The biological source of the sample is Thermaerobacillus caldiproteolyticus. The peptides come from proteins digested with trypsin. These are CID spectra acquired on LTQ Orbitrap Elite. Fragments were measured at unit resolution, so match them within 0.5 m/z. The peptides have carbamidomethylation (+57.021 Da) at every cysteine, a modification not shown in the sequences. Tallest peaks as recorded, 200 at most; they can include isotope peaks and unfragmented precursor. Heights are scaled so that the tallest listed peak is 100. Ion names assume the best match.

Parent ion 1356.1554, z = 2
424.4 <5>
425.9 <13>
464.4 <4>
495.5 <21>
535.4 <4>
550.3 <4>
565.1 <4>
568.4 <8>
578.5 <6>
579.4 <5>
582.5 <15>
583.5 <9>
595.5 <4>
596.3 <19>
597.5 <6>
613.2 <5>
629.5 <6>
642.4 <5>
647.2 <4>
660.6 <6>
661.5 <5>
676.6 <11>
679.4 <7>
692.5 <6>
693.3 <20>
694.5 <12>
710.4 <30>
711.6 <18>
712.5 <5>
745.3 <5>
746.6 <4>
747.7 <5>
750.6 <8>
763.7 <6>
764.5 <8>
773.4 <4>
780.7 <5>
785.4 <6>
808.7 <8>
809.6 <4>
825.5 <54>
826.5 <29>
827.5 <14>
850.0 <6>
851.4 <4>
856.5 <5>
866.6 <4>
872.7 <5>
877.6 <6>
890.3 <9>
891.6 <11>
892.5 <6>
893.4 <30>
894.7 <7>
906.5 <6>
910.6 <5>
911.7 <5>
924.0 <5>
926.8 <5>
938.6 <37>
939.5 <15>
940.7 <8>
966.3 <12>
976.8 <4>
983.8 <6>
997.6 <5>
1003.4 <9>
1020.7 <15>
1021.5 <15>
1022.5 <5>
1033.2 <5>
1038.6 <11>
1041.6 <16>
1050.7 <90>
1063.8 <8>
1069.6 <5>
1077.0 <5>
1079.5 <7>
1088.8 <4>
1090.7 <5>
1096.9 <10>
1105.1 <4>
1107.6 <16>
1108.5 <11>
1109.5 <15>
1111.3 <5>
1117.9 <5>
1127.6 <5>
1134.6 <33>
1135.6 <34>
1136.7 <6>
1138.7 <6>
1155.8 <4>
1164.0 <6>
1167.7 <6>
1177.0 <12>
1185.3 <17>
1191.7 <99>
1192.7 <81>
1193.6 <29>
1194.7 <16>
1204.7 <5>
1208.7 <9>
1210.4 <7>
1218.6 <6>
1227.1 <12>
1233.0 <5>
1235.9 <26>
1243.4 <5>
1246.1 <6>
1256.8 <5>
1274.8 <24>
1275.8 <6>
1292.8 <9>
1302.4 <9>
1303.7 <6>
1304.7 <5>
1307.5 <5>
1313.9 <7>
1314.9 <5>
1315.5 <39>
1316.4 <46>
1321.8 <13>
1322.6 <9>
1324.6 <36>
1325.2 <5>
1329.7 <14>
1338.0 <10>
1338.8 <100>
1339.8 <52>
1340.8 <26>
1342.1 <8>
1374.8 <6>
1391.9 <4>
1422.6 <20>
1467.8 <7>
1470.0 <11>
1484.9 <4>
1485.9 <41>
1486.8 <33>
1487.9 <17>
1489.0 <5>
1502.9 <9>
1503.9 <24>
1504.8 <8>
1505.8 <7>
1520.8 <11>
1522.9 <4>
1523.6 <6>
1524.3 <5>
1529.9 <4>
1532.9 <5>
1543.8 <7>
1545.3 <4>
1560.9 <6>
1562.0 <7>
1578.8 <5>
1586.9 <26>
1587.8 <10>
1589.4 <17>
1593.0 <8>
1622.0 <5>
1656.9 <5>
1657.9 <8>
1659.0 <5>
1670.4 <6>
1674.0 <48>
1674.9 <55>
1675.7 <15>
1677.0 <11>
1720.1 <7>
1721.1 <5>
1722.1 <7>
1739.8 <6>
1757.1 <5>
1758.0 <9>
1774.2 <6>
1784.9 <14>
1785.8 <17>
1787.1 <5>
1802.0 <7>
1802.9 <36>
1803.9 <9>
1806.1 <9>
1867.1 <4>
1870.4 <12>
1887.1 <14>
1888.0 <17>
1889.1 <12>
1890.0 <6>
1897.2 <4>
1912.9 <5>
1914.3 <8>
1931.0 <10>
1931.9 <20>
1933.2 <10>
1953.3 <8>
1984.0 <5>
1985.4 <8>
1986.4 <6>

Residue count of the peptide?
Its length is 25 residues.

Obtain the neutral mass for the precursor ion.
2710.296 Da, i.e. (m/z − 1.00728) × 2.

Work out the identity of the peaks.
495.5: y4+ | 582.5: y5+ | 595.5: b6-H2O+ | 596.3: b6-NH3+ | 597.5: b6-NH3+ iso1 | 710.4: y6+ or b7+ | 764.5: b8-NH3+ | 825.5: y7+ | 826.5: y7+ iso1 | 893.4: b9-NH3+ | 910.6: b9+ | 938.6: y8+ | 939.5: y8+ iso1 | 966.3: y17++ | 1020.7: b10-H2O+ or y9-NH3+ | 1021.5: b10-NH3+ | 1022.5: b10-NH3+ iso1 | 1038.6: b10+ | 1107.6: b11-H2O+ | 1134.6: y10+ | 1135.6: y21++ | 1185.3: y22++ | 1191.7: y11+ | 1192.7: y11+ iso1 | 1208.7: b12-H2O+ | 1235.9: y23++ | 1321.8: y12-NH3+ | 1322.6: y12-NH3+ iso1 | 1338.8: y12+ | 1339.8: y12+ iso1 | 1467.8: y13-H2O+ | 1485.9: y13+ | 1486.8: y13+ iso1 | 1502.9: b14-H2O+ | 1503.9: b14-NH3+ | 1504.8: b14-NH3+ iso1 | 1520.8: b14+ | 1560.9: b15-NH3+ | 1586.9: y14+ | 1587.8: y14+ iso1 | 1657.9: b16-NH3+ | 1659.0: b16-NH3+ iso1 | 1674.0: y15+ | 1674.9: b16+ | 1675.7: b16+ iso1 | 1784.9: y16-NH3+ | 1785.8: y16-NH3+ iso1 | 1802.0: y16+ | 1887.1: b18+ | 1888.0: b18+ iso1 | 1931.0: y17+

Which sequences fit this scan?
QLTVGNPAEQSTFM[Oxidation]GPVIDQSAYNK
P(correct): 0.99

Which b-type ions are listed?
b9, b10, b14, b16 and b18.

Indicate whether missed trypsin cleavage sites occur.
No missed cleavages.

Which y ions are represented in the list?
y4, y5, y7, y8, y10, y11, y12, y13, y14, y15, y16, y17, y21, y22 and y23.

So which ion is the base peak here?
mz=1338.8; ion=y12+; description=the last 12 residues (MGPVIDQSAYNK), charge 1+